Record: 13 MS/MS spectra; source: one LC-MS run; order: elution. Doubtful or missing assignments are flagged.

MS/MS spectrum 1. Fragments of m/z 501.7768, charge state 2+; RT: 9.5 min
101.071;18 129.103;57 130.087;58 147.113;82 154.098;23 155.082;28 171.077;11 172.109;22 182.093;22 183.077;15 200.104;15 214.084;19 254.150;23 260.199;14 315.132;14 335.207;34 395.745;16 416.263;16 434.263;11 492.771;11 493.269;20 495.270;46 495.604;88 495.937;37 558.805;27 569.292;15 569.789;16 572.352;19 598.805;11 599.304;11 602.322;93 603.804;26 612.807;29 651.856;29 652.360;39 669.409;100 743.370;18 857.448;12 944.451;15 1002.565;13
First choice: SGSTPGVIAGR picked at isotope +1
Conf.: 0.80
Competing matches: none
Measured neutral mass: 1001.539 Da (M+1 peak)
Peaks accounted for:
101.071;18 [unassigned] 129.103;57 [unassigned] 130.087;58 [unassigned] 147.113;82 [unassigned] 154.098;23 [unassigned] 155.082;28 [unassigned] 171.077;11 [unassigned] 172.109;22 [unassigned] 182.093;22 [unassigned] 183.077;15 [unassigned] 200.104;15 [unassigned] 214.084;19 [b3-H2O] 254.150;23 [unassigned] 260.199;14 [unassigned] 315.132;14 [b4-H2O] 335.207;34 [y7²⁺] 395.745;16 [unassigned] 416.263;16 [y4] 434.263;11 [unassigned] 492.771;11 [unassigned] 493.269;20 [unassigned] 495.270;46 [unassigned] 495.604;88 [unassigned] 495.937;37 [unassigned] 558.805;27 [unassigned] 569.292;15 [unassigned] 569.789;16 [unassigned] 572.352;19 [y6] 598.805;11 [unassigned] 599.304;11 [unassigned] 602.322;93 [unassigned] 603.804;26 [unassigned] 612.807;29 [unassigned] 651.856;29 [unassigned] 652.360;39 [unassigned] 669.409;100 [y7] 743.370;18 [unassigned] 857.448;12 [unassigned] 944.451;15 [unassigned] 1002.565;13 [unassigned]

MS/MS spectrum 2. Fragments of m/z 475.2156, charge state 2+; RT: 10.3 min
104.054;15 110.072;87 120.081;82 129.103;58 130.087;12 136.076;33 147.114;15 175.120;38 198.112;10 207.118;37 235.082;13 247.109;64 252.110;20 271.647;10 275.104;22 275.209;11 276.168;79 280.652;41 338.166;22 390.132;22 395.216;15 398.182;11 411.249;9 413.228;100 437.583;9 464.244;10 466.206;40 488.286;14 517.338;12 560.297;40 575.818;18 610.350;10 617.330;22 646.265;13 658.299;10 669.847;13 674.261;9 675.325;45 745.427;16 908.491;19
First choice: [Glu->pyro-Glu]-EYDFHTR
Conf.: 0.75
Competing matches: none
Measured neutral mass: 948.417 Da
Peaks accounted for:
104.054;15 [unassigned] 110.072;87 [imm(H)] 120.081;82 [imm(F)] 129.103;58 [unassigned] 130.087;12 [unassigned] 136.076;33 [imm(Y)] 147.114;15 [unassigned] 175.120;38 [y1] 198.112;10 [unassigned] 207.118;37 [unassigned] 235.082;13 [unassigned] 247.109;64 [a2] 252.110;20 [unassigned] 271.647;10 [y4-H2O²⁺] 275.104;22 [b2] 275.209;11 [unassigned] 276.168;79 [y2] 280.652;41 [y4²⁺] 338.166;22 [y5²⁺] 390.132;22 [b3] 395.216;15 [y3-H2O] 398.182;11 [unassigned] 411.249;9 [unassigned] 413.228;100 [y3] 437.583;9 [unassigned] 464.244;10 [unassigned] 466.206;40 [precursor-H2O²⁺] 488.286;14 [unassigned] 517.338;12 [unassigned] 560.297;40 [y4] 575.818;18 [unassigned] 610.350;10 [unassigned] 617.330;22 [unassigned] 646.265;13 [a5] 658.299;10 [y5-NH3] 669.847;13 [unassigned] 674.261;9 [b5] 675.325;45 [y5] 745.427;16 [unassigned] 908.491;19 [unassigned]

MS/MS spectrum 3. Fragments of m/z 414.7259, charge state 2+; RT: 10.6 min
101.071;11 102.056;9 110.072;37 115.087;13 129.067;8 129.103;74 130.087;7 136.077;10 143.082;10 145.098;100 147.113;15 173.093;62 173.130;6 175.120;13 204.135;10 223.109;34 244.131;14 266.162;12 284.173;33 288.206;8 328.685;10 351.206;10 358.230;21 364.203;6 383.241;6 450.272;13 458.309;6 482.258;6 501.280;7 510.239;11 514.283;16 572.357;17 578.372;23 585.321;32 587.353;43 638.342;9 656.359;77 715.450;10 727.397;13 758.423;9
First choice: TAAAMVHK
Conf.: 0.99
Competing matches: none
Formula: C35H61N11O10S
Theoretical neutral mass: 827.4324 Da
Error: +5.9 ppm
Measured neutral mass: 827.437 Da
Residues the ladder does not order: none
Peaks accounted for:
101.071;11 [unassigned] 102.056;9 [unassigned] 110.072;37 [imm(H)] 115.087;13 [internal AA-CO] 129.067;8 [unassigned] 129.103;74 [y1-H2O] 130.087;7 [y1-NH3] 136.077;10 [unassigned] 143.082;10 [internal AA] 145.098;100 [a2] 147.113;15 [y1] 173.093;62 [b2] 173.130;6 [unassigned] 175.120;13 [unassigned] 204.135;10 [unassigned] 223.109;34 [unassigned] 244.131;14 [b3] 266.162;12 [y2-H2O] 284.173;33 [y2] 288.206;8 [unassigned] 328.685;10 [y6²⁺] 351.206;10 [unassigned] 358.230;21 [unassigned] 364.203;6 [y7²⁺] 383.241;6 [y3] 450.272;13 [unassigned] 458.309;6 [unassigned] 482.258;6 [unassigned] 501.280;7 [unassigned] 510.239;11 [unassigned] 514.283;16 [y4] 572.357;17 [unassigned] 578.372;23 [unassigned] 585.321;32 [y5] 587.353;43 [unassigned] 638.342;9 [unassigned] 656.359;77 [y6] 715.450;10 [unassigned] 727.397;13 [y7] 758.423;9 [unassigned]

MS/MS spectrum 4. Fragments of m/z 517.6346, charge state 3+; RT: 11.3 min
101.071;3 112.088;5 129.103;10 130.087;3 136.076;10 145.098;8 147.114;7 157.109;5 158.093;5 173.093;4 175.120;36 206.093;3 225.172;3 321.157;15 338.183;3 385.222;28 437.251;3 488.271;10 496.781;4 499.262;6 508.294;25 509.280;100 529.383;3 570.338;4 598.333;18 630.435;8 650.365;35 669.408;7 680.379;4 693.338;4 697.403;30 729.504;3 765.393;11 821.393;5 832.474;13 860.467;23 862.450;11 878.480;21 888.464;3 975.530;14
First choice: GAIHQGEQVTLIKR picked at isotope +1
Conf.: 0.90
Competing matches: none
Formula: C67H116N22O20
Theoretical neutral mass: 1548.8736 Da
Measured neutral mass: 1549.882 Da (M+1 peak)
Residues the ladder does not order: G1-E7, L11-K13
Peaks accounted for:
101.071;3 [a2] 112.088;5 [imm(R-NH3)] 129.103;10 [unassigned] 130.087;3 [unassigned] 136.076;10 [unassigned] 145.098;8 [unassigned] 147.114;7 [unassigned] 157.109;5 [y1-H2O] 158.093;5 [y1-NH3] 173.093;4 [unassigned] 175.120;36 [y1] 206.093;3 [unassigned] 225.172;3 [unassigned] 321.157;15 [unassigned] 338.183;3 [unassigned] 385.222;28 [unassigned] 437.251;3 [unassigned] 488.271;10 [unassigned] 496.781;4 [unassigned] 499.262;6 [unassigned] 508.294;25 [unassigned] 509.280;100 [unassigned] 529.383;3 [y4] 570.338;4 [unassigned] 598.333;18 [unassigned] 630.435;8 [y5] 650.365;35 [unassigned] 669.408;7 [unassigned] 680.379;4 [unassigned] 693.338;4 [b7] 697.403;30 [unassigned] 729.504;3 [y6] 765.393;11 [unassigned] 821.393;5 [b8] 832.474;13 [unassigned] 860.467;23 [unassigned] 862.450;11 [unassigned] 878.480;21 [unassigned] 888.464;3 [unassigned] 975.530;14 [unassigned]

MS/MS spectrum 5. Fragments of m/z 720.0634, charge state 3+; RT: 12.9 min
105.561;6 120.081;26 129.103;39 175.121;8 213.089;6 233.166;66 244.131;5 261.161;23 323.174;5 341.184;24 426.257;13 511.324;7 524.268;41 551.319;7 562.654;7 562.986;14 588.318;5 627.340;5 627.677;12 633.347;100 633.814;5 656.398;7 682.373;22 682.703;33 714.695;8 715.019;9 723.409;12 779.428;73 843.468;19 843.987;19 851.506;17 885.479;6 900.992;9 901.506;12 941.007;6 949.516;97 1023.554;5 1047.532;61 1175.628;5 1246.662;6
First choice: IFPDKPITAKPAETR[Methyl]MGSGK
Conf.: 0.20
Competing matches: IFPDKPITAKPAE[Methyl]TRMGSGK (0.15)
Measured neutral mass: 2157.168 Da
Peaks accounted for (top candidate):
105.561;6 [unassigned] 120.081;26 [imm(F)] 129.103;39 [y1-H2O] 175.121;8 [unassigned] 213.089;6 [internal PD] 233.166;66 [a2] 244.131;5 [internal DK] 261.161;23 [b2] 323.174;5 [unassigned] 341.184;24 [b6-NH3²⁺] 426.257;13 [unassigned] 511.324;7 [internal PITAK] 524.268;41 [y10²⁺] 551.319;7 [internal PDKPI] 562.654;7 [unassigned] 562.986;14 [unassigned] 588.318;5 [y11²⁺] 627.340;5 [unassigned] 627.677;12 [unassigned] 633.347;100 [y18³⁺] 633.814;5 [unassigned] 656.398;7 [unassigned] 682.373;22 [y19³⁺] 682.703;33 [y19³⁺ iso1] 714.695;8 [unassigned] 715.019;9 [unassigned] 723.409;12 [unassigned] 779.428;73 [y15²⁺] 843.468;19 [y16²⁺] 843.987;19 [unassigned] 851.506;17 [unassigned] 885.479;6 [unassigned] 900.992;9 [y17²⁺] 901.506;12 [unassigned] 941.007;6 [y18-NH3²⁺] 949.516;97 [y18²⁺] 1023.554;5 [unassigned] 1047.532;61 [y10] 1175.628;5 [y11] 1246.662;6 [y12]

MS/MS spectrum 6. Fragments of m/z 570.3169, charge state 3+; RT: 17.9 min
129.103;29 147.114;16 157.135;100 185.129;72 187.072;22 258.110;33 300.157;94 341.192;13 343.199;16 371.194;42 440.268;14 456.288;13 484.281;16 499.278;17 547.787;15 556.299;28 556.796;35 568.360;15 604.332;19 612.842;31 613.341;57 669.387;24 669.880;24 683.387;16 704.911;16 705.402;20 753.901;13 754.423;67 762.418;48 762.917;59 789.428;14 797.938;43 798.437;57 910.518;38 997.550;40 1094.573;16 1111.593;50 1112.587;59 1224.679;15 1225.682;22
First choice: IADALLNSGVADKVGHK picked at isotope +1
Conf.: 0.80
Competing matches: IADALLN[Deamidated]SGVADKVGHK (0.10)
Measured neutral mass: 1707.929 Da (M+1 peak)
Peaks accounted for (top candidate):
129.103;29 [y1-H2O] 147.114;16 [y1] 157.135;100 [a2] 185.129;72 [b2] 187.072;22 [internal AD] 258.110;33 [internal ADA] 300.157;94 [b3] 341.192;13 [y3] 343.199;16 [a4] 371.194;42 [b4] 440.268;14 [y4] 456.288;13 [a5] 484.281;16 [b5] 499.278;17 [y10²⁺] 547.787;15 [y11-NH3²⁺] 556.299;28 [y11²⁺] 556.796;35 [y11²⁺ iso1] 568.360;15 [y5] 604.332;19 [y12-NH3²⁺] 612.842;31 [y12²⁺] 613.341;57 [y12²⁺ iso1] 669.387;24 [y13²⁺] 669.880;24 [unassigned] 683.387;16 [y6] 704.911;16 [y14²⁺] 705.402;20 [unassigned] 753.901;13 [y15-NH3²⁺] 754.423;67 [y7] 762.418;48 [y15²⁺] 762.917;59 [y15²⁺ iso1] 789.428;14 [y16-NH3²⁺] 797.938;43 [y16²⁺] 798.437;57 [b8] 910.518;38 [y9] 997.550;40 [y10] 1094.573;16 [y11-NH3] 1111.593;50 [y11] 1112.587;59 [y11 iso1] 1224.679;15 [y12] 1225.682;22 [y12 iso1]

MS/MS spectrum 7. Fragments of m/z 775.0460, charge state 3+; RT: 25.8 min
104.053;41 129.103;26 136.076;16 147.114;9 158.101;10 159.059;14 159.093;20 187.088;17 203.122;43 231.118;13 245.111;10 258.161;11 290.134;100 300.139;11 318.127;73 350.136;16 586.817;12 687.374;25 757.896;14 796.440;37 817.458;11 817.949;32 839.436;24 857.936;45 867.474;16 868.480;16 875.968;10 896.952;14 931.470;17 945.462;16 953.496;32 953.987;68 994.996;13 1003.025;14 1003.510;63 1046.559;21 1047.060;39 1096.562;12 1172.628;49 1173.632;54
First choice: MWVNDYN[Deamidated]NLPAHAPFGGYKK
Conf.: 0.50
Competing matches: MWVNDYNN[Deamidated]LPAHAPFGGYKK (0.40)
Measured neutral mass: 2322.116 Da
Peaks accounted for (top candidate):
104.053;41 [imm(M)] 129.103;26 [y1-H2O] 136.076;16 [imm(Y)] 147.114;9 [y1] 158.101;10 [unassigned] 159.059;14 [unassigned] 159.093;20 [imm(W)] 187.088;17 [unassigned] 203.122;43 [unassigned] 231.118;13 [unassigned] 245.111;10 [unassigned] 258.161;11 [unassigned] 290.134;100 [a2] 300.139;11 [unassigned] 318.127;73 [b2] 350.136;16 [unassigned] 586.817;12 [y11²⁺] 687.374;25 [unassigned] 757.896;14 [y14²⁺] 796.440;37 [y7] 817.458;11 [unassigned] 817.949;32 [unassigned] 839.436;24 [y15²⁺] 857.936;45 [unassigned] 867.474;16 [y8] 868.480;16 [y8 iso1] 875.968;10 [unassigned] 896.952;14 [y16²⁺] 931.470;17 [unassigned] 945.462;16 [y17-NH3²⁺] 953.496;32 [unassigned] 953.987;68 [unassigned] 994.996;13 [y18-NH3²⁺] 1003.025;14 [unassigned] 1003.510;63 [y18²⁺] 1046.559;21 [unassigned] 1047.060;39 [unassigned] 1096.562;12 [unassigned] 1172.628;49 [y11] 1173.632;54 [y11 iso1]

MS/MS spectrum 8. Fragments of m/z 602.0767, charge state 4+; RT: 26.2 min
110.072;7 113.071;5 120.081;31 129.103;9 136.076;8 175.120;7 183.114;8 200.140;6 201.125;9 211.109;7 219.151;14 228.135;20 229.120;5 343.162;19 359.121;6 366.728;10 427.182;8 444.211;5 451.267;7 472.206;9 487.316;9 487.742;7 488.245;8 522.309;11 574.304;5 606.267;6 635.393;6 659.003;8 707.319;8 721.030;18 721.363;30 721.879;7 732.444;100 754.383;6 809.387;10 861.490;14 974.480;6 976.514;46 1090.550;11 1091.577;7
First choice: KATGELTGGFSDIVRNPTDALNK picked at isotope +1
Conf.: 0.45
Competing matches: none
Measured neutral mass: 2404.278 Da (M+1 peak)
Peaks accounted for:
110.072;7 [unassigned] 113.071;5 [unassigned] 120.081;31 [imm(F)] 129.103;9 [y1-H2O] 136.076;8 [unassigned] 175.120;7 [unassigned] 183.114;8 [b2-NH3] 200.140;6 [b2] 201.125;9 [unassigned] 211.109;7 [unassigned] 219.151;14 [unassigned] 228.135;20 [unassigned] 229.120;5 [unassigned] 343.162;19 [unassigned] 359.121;6 [unassigned] 366.728;10 [unassigned] 427.182;8 [unassigned] 444.211;5 [unassigned] 451.267;7 [unassigned] 472.206;9 [unassigned] 487.316;9 [unassigned] 487.742;7 [unassigned] 488.245;8 [unassigned] 522.309;11 [unassigned] 574.304;5 [unassigned] 606.267;6 [unassigned] 635.393;6 [unassigned] 659.003;8 [unassigned] 707.319;8 [unassigned] 721.030;18 [unassigned] 721.363;30 [unassigned] 721.879;7 [y13²⁺] 732.444;100 [unassigned] 754.383;6 [unassigned] 809.387;10 [unassigned] 861.490;14 [unassigned] 974.480;6 [unassigned] 976.514;46 [unassigned] 1090.550;11 [unassigned] 1091.577;7 [unassigned]

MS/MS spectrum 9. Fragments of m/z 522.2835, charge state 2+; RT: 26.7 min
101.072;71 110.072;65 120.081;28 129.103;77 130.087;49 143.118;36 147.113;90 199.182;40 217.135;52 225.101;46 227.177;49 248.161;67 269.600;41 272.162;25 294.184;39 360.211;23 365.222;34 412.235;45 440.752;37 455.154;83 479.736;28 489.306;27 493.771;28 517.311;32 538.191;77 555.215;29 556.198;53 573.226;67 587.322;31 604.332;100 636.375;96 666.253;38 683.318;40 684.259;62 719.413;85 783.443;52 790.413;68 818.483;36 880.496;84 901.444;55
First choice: GLT[Dehydrated]WDQLTK
Conf.: 0.85
Competing matches: none
Formula: C48H74N12O14
Theoretical neutral mass: 1042.5447 Da
Error: +7.4 ppm
Measured neutral mass: 1042.552 Da
Residues the ladder does not order: L2-T3
Peaks accounted for:
101.072;71 [imm(Q)] 110.072;65 [unassigned] 120.081;28 [unassigned] 129.103;77 [y1-H2O] 130.087;49 [y1-NH3] 143.118;36 [a2] 147.113;90 [y1] 199.182;40 [unassigned] 217.135;52 [unassigned] 225.101;46 [unassigned] 227.177;49 [unassigned] 248.161;67 [y2] 269.600;41 [unassigned] 272.162;25 [unassigned] 294.184;39 [unassigned] 360.211;23 [unassigned] 365.222;34 [unassigned] 412.235;45 [unassigned] 440.752;37 [unassigned] 455.154;83 [unassigned] 479.736;28 [unassigned] 489.306;27 [y4] 493.771;28 [y8²⁺] 517.311;32 [unassigned] 538.191;77 [unassigned] 555.215;29 [unassigned] 556.198;53 [unassigned] 573.226;67 [unassigned] 587.322;31 [unassigned] 604.332;100 [y5] 636.375;96 [unassigned] 666.253;38 [unassigned] 683.318;40 [b6] 684.259;62 [unassigned] 719.413;85 [unassigned] 783.443;52 [unassigned] 790.413;68 [y6] 818.483;36 [unassigned] 880.496;84 [unassigned] 901.444;55 [unassigned]

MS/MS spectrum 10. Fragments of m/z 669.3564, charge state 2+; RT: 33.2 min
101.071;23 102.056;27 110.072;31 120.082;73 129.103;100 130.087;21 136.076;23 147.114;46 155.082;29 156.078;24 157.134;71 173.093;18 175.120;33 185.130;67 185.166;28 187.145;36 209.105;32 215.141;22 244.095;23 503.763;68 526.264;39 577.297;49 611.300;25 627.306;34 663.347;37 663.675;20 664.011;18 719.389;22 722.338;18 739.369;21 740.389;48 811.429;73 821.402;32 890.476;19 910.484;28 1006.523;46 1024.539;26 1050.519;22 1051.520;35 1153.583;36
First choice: ALENVALWHER
Conf.: 0.99
Competing matches: none
Formula: C60H92N18O17
Theoretical neutral mass: 1336.6888 Da
Error: +7.1 ppm
Measured neutral mass: 1336.698 Da
Residues the ladder does not order: A1-L2, N4-V5, W8-E10
Peaks accounted for:
101.071;23 [unassigned] 102.056;27 [imm(E)] 110.072;31 [imm(H)] 120.082;73 [unassigned] 129.103;100 [unassigned] 130.087;21 [unassigned] 136.076;23 [unassigned] 147.114;46 [unassigned] 155.082;29 [unassigned] 156.078;24 [unassigned] 157.134;71 [a2] 173.093;18 [unassigned] 175.120;33 [y1] 185.130;67 [b2] 185.166;28 [unassigned] 187.145;36 [unassigned] 209.105;32 [unassigned] 215.141;22 [unassigned] 244.095;23 [internal EN] 503.763;68 [y8-H2O²⁺] 526.264;39 [unassigned] 577.297;49 [y9²⁺] 611.300;25 [unassigned] 627.306;34 [y4] 663.347;37 [unassigned] 663.675;20 [unassigned] 664.011;18 [unassigned] 719.389;22 [unassigned] 722.338;18 [unassigned] 739.369;21 [unassigned] 740.389;48 [y5] 811.429;73 [y6] 821.402;32 [unassigned] 890.476;19 [unassigned] 910.484;28 [unassigned] 1006.523;46 [y8-H2O] 1024.539;26 [y8] 1050.519;22 [unassigned] 1051.520;35 [unassigned] 1153.583;36 [y9]

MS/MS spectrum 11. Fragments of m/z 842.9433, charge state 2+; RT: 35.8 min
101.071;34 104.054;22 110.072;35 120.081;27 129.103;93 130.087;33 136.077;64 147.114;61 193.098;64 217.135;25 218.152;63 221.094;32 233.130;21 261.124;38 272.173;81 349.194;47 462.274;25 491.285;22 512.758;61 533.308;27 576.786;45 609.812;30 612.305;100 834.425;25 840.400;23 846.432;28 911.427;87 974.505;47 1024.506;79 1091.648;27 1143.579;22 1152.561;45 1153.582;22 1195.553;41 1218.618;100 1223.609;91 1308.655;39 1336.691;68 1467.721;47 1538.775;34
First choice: LN[Ammonia-loss]GTRADEAIQALMAK
Conf.: 0.55
Competing matches: none
Measured neutral mass: 1683.872 Da
Peaks accounted for:
101.071;34 [imm(Q)] 104.054;22 [imm(M)] 110.072;35 [unassigned] 120.081;27 [unassigned] 129.103;93 [y1-H2O] 130.087;33 [y1-NH3] 136.077;64 [unassigned] 147.114;61 [y1] 193.098;64 [b2-H2O] 217.135;25 [unassigned] 218.152;63 [y2] 221.094;32 [unassigned] 233.130;21 [unassigned] 261.124;38 [unassigned] 272.173;81 [unassigned] 349.194;47 [y3] 462.274;25 [y4] 491.285;22 [unassigned] 512.758;61 [b10²⁺] 533.308;27 [y5] 576.786;45 [b11²⁺] 609.812;30 [unassigned] 612.305;100 [b12²⁺] 834.425;25 [precursor-NH3²⁺] 840.400;23 [b8] 846.432;28 [unassigned] 911.427;87 [b9] 974.505;47 [unassigned] 1024.506;79 [b10] 1091.648;27 [unassigned] 1143.579;22 [y11-NH3] 1152.561;45 [b11] 1153.582;22 [unassigned] 1195.553;41 [unassigned] 1218.618;100 [unassigned] 1223.609;91 [b12] 1308.655;39 [unassigned] 1336.691;68 [b13] 1467.721;47 [b14] 1538.775;34 [b15]

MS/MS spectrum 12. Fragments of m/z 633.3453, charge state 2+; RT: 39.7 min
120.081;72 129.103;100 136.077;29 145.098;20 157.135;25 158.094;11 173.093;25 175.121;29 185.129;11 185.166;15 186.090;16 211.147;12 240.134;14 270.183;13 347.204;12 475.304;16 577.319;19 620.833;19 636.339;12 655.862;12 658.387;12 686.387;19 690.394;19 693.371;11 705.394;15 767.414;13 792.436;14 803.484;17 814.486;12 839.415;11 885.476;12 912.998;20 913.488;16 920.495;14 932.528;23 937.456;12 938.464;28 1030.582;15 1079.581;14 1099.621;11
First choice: NAFELIIMGTR picked at isotope +1
Conf.: 0.99
Competing matches: none
Formula: C56H93N15O16S
Theoretical neutral mass: 1263.6645 Da
Measured neutral mass: 1264.676 Da (M+1 peak)
Residues the ladder does not order: N1-A2, I7-T10
Peaks accounted for:
120.081;72 [imm(F)] 129.103;100 [unassigned] 136.077;29 [unassigned] 145.098;20 [unassigned] 157.135;25 [unassigned] 158.094;11 [a2] 173.093;25 [unassigned] 175.121;29 [y1] 185.129;11 [unassigned] 185.166;15 [unassigned] 186.090;16 [b2] 211.147;12 [unassigned] 240.134;14 [unassigned] 270.183;13 [unassigned] 347.204;12 [unassigned] 475.304;16 [unassigned] 577.319;19 [y5] 620.833;19 [unassigned] 636.339;12 [unassigned] 655.862;12 [unassigned] 658.387;12 [unassigned] 686.387;19 [unassigned] 690.394;19 [y6] 693.371;11 [unassigned] 705.394;15 [unassigned] 767.414;13 [unassigned] 792.436;14 [unassigned] 803.484;17 [y7] 814.486;12 [unassigned] 839.415;11 [unassigned] 885.476;12 [unassigned] 912.998;20 [unassigned] 913.488;16 [unassigned] 920.495;14 [unassigned] 932.528;23 [y8] 937.456;12 [unassigned] 938.464;28 [unassigned] 1030.582;15 [unassigned] 1079.581;14 [y9] 1099.621;11 [unassigned]

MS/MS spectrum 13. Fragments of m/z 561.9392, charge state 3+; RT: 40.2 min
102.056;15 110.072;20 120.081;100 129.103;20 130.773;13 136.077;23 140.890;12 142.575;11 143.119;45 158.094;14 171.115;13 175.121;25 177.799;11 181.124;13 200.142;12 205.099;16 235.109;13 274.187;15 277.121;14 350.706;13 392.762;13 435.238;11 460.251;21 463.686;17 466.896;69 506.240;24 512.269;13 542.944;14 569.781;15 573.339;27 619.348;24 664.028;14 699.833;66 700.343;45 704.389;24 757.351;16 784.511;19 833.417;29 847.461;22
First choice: GLDPYDINIEELVR and a calcium ion in place of two protons (+37.947 Da), position not fixed by the fragments
Conf.: 0.40
Competing matches: none
Measured neutral mass: 1682.796 Da
Peaks accounted for:
102.056;15 [imm(E)] 110.072;20 [unassigned] 120.081;100 [unassigned] 129.103;20 [unassigned] 130.773;13 [unassigned] 136.077;23 [imm(Y)] 140.890;12 [unassigned] 142.575;11 [unassigned] 143.119;45 [a2] 158.094;14 [y1-NH3] 171.115;13 [b2] 175.121;25 [y1] 177.799;11 [unassigned] 181.124;13 [unassigned] 200.142;12 [unassigned] 205.099;16 [unassigned] 235.109;13 [unassigned] 274.187;15 [y2] 277.121;14 [unassigned] 350.706;13 [unassigned] 392.762;13 [unassigned] 435.238;11 [unassigned] 460.251;21 [unassigned] 463.686;17 [unassigned] 466.896;69 [y11³⁺] 506.240;24 [unassigned] 512.269;13 [y8²⁺] 542.944;14 [unassigned] 569.781;15 [y9²⁺] 573.339;27 [unassigned] 619.348;24 [unassigned] 664.028;14 [unassigned] 699.833;66 [y11²⁺] 700.343;45 [unassigned] 704.389;24 [unassigned] 757.351;16 [y12²⁺] 784.511;19 [unassigned] 833.417;29 [unassigned] 847.461;22 [unassigned]

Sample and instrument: The sample originates from Acididesulfobacillus acetoxydans. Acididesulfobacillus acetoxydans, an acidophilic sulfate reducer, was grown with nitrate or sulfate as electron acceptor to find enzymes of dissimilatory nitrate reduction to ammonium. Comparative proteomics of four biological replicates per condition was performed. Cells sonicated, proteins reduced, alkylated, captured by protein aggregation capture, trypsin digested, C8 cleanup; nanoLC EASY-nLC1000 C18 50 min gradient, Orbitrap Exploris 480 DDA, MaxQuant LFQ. Sample details: strain: DSM 29876; material: cells; medium: anoxic basal medium with glycerol and yeast extract; time: mid-exponential phase; treatment: nitrate as electron acceptor (20 mM nitrate). The proteins were cleaved with trypsin. Spectra from Orbitrap Exploris 480, fragmentation method HCD.